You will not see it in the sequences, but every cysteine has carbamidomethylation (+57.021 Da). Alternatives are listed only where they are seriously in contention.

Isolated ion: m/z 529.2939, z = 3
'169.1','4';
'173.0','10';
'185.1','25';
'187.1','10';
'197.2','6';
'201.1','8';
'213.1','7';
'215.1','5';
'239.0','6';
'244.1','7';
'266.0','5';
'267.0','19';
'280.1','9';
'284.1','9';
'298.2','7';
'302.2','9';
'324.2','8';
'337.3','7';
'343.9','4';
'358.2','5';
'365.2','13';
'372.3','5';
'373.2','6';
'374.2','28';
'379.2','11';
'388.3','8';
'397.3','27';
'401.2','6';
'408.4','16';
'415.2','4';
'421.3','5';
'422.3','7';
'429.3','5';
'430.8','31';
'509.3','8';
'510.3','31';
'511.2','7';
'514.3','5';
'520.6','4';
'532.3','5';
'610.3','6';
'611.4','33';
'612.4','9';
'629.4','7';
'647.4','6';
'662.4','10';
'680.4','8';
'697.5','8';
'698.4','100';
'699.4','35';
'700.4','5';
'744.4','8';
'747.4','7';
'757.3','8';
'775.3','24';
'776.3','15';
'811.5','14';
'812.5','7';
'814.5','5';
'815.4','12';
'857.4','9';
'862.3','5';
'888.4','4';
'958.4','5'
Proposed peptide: HEK(+8)EDGAISTIVLR(+10) 99%
PTMs: a heavy SILAC label on K3 and a heavy SILAC label on R14
Intensity explained: 58%
Organism: Homo sapiens
Neutral mass: 1584.860 Da
Stretches of unproven order: H1-E2, K3-E4, G6-A7
Matched peaks: 185.1 [y1], 239.0 [a2], 267.0 [b2], 280.1 [y2-H2O], 298.2 [y2], 324.2 [b5(2+)], 379.2 [y3-H2O or b7-H2O(2+)], 388.3 [b7(2+)], 397.3 [y3], 510.3 [y4], 511.2 [y4 13C], 514.3 [b4-H2O], 532.3 [b4], 611.4 [y5], 612.4 [y5 13C], 647.4 [b5], 680.4 [y6-H2O], 698.4 [y6], 699.4 [y6 13C], 757.3 [b7-H2O], 775.3 [b7], 776.3 [b7 13C], 811.5 [y7], 812.5 [y7 13C], 888.4 [b8], 958.4 [b9-NH3]

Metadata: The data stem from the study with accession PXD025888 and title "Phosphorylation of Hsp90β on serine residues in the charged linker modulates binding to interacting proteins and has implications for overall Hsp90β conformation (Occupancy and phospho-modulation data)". Sample source (organism): Homo sapiens. Instrument of acquisition: Orbitrap Fusion. Low-resolution MS/MS; allow 0.5 m/z on fragment masses.